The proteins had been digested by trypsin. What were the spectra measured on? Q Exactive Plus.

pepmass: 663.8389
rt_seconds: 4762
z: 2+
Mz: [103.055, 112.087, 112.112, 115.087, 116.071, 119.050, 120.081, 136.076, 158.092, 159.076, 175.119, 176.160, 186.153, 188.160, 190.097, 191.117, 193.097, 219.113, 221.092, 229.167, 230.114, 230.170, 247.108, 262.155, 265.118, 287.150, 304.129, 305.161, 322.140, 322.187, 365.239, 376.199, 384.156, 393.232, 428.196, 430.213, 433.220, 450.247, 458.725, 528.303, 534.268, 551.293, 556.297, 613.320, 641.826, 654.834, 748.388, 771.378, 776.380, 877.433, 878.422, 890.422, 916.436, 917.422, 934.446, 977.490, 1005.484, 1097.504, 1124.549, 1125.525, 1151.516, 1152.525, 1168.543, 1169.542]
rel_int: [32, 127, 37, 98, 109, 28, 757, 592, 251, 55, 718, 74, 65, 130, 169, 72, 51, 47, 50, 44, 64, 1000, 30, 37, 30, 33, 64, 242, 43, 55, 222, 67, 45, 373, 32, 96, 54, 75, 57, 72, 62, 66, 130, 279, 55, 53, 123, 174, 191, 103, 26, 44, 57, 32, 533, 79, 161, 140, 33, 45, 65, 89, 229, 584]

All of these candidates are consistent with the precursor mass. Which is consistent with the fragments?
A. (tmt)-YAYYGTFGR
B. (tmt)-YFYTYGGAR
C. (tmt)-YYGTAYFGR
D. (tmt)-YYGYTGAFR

Choose D, (tmt)-YYGYTGAFR.

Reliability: near certain
Fragment assignments: {"230.170": "cleaved tag", "120.081": "imm F", "175.119": "y(1)", "136.076": "imm Y", "934.446": "b(6)", "393.232": "b(1)", "613.320": "b(3)", "158.092": "y(1)-NH3", "305.161": "y(2)-NH3", "365.239": "a(1)", "776.380": "b(4)", "771.378": "y(7)", "1005.484": "b(7)", "556.297": "b(2)", "112.087": "imm R-NH3", "748.388": "a(4)", "877.433": "b(5)", "977.490": "a(7)", "450.247": "y(4)", "528.303": "a(2)", "191.117": "AF-CO internal", "376.199": "y(3)-NH3", "551.293": "y(5)", "230.114": "TGA internal", "304.129": "GYT-H2O internal", "534.268": "y(5)-NH3", "916.436": "b(6)-H2O", "458.725": "y(8)-H2O(2+)", "322.187": "y(2)", "159.076": "TG internal", "433.220": "y(4)-NH3", "654.834": "p-H2O(2+)", "193.097": "YG-CO internal", "221.092": "YG internal", "219.113": "AF internal", "384.156": "YGY internal", "322.140": "GYT internal", "917.422": "y(8)-NH3", "265.118": "YT internal", "247.108": "YT-H2O internal"}